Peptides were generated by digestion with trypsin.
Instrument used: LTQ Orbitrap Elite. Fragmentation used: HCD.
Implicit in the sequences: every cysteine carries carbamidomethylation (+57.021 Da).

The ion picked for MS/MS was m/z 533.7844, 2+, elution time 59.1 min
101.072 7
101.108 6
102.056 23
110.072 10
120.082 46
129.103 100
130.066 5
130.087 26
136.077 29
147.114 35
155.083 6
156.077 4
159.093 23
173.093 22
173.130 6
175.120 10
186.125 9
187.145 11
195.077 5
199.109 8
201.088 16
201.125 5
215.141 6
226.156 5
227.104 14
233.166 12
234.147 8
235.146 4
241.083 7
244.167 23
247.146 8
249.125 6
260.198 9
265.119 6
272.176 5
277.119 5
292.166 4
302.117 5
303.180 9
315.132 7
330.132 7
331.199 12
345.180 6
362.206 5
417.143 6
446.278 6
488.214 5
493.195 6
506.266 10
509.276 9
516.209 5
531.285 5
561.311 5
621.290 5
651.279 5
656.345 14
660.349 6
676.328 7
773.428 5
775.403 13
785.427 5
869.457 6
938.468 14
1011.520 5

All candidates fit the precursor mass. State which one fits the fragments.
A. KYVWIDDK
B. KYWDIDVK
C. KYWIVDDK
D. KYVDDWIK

Option D, KYVDDWIK.

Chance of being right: 99%
Identified fragments: y1-H2O at 129.103, y1 at 147.114, imm(Y) at 136.077, y1-NH3 at 130.087, imm(W) at 159.093, y7 at 938.468, y6 at 775.403, b4 at 506.266, y2 at 260.198, int VDD at 330.132, y5 at 676.328, y3 at 446.278, int DDW at 417.143, int YVDD at 493.195, a1 at 101.108, int VDDW at 516.209, y4 at 561.311, b5 at 621.290, b2 at 292.166